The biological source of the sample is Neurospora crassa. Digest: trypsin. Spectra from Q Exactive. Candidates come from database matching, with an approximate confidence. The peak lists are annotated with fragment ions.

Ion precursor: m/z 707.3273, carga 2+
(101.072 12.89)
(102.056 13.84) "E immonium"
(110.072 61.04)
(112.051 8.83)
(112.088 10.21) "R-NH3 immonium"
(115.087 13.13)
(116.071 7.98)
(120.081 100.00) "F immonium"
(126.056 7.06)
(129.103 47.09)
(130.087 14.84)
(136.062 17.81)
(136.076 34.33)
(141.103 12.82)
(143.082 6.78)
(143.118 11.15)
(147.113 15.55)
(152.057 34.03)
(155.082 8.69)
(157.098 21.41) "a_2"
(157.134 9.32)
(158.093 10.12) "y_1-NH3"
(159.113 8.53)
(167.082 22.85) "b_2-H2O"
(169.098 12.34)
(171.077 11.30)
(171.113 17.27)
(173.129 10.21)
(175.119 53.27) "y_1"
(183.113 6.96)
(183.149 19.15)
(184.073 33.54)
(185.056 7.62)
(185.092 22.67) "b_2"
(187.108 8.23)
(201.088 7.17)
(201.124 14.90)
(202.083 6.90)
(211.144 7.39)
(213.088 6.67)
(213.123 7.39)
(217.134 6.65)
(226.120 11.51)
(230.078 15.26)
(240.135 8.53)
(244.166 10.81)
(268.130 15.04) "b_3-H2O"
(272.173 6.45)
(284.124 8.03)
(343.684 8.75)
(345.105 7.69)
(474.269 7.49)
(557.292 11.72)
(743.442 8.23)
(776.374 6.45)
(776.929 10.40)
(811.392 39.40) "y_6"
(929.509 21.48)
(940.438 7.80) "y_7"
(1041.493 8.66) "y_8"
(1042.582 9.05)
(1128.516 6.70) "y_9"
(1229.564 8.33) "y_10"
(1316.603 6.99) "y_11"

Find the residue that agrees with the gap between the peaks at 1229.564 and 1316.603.
The residue matching the gap of 87.039 is serine (S), residue mass 87.032.

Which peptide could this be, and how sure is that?
PSTSTEPMFNFR, probability 0.99

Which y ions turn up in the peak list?
y1, y6, y7, y8, y9, y10 and y11.

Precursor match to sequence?
The deviation from the calculated m/z of 707.3270 is +0.4 ppm.